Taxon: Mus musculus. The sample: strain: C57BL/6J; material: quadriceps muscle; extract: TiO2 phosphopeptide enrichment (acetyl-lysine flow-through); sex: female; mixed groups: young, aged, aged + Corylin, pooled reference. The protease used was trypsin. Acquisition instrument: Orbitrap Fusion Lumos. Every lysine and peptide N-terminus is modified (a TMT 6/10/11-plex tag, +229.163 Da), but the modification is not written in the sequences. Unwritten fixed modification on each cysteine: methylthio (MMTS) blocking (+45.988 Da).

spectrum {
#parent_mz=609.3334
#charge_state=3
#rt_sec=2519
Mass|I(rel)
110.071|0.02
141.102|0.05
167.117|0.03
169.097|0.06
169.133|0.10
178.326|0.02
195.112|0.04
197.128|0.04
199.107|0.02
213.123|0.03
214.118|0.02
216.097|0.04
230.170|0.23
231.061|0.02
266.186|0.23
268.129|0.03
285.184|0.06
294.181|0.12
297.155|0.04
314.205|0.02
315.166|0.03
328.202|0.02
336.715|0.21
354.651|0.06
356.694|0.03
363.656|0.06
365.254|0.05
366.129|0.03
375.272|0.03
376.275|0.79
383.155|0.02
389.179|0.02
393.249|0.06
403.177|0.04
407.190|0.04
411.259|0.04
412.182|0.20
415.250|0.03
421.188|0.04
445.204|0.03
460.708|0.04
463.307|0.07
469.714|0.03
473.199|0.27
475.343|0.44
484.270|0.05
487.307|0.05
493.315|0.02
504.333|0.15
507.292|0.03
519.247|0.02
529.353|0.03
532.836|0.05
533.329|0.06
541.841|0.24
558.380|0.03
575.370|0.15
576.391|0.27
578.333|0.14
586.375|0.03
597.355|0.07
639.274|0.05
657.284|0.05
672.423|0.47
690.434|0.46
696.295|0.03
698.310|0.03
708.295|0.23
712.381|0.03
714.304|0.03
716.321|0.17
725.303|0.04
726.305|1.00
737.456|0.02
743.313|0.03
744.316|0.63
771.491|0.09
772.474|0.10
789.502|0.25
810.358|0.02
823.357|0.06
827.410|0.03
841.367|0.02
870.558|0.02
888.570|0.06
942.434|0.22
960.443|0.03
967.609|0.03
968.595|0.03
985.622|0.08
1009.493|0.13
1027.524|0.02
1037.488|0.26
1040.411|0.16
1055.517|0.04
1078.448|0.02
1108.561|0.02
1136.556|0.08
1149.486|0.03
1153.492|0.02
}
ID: Y(+79.97)PSSPPVVNTVK
Confidence: very strong, 99%
Modified residues: phosphorylation on Y1
Formula: C75[13C]8H135N16[15N]2O25P
Precursor mass error: -0.5 ppm
Bond coverage: 10 of 11
Protein's organism: Mus musculus
Peak labels: 376.275 is y1, 475.343 is y2, 576.391 is y3, 690.434 is y4, 789.502 is y5, 888.570 is y6, 985.622 is y7, 493.315 is y7 2+, 541.841 is y8 2+, 473.199 is b1, 657.284 is b3, 744.316 is b4, 841.367 is b5, 1037.488 is b7, 1136.556 is b8, 558.380 is y3-H2O, 672.423 is y4-H2O, 336.715 is y4-H2O 2+, 771.491 is y5-H2O, 772.474 is y5-NH3, 870.558 is y6-H2O, 967.609 is y7-H2O, 968.595 is y7-NH3, 532.836 is y8-H2O 2+, 533.329 is y8-NH3 2+, 639.274 is b3-H2O, 726.305 is b4-H2O, 823.357 is b5-H2O, 445.204 is a1, 716.321 is a4, 1009.493 is a7, 1108.561 is a8, 167.117 is int. PP-CO, 169.133 is int. PV-CO, 195.112 is int. PP, 197.128 is int. PV, 214.118 is int. VN, 216.097 is int. NT, 294.181 is int. PPV, 297.155 is int. VNT-H2O, 315.166 is int. VNT, 393.249 is int. PPVV, 507.292 is int. PPVVN, 230.170 is tag ion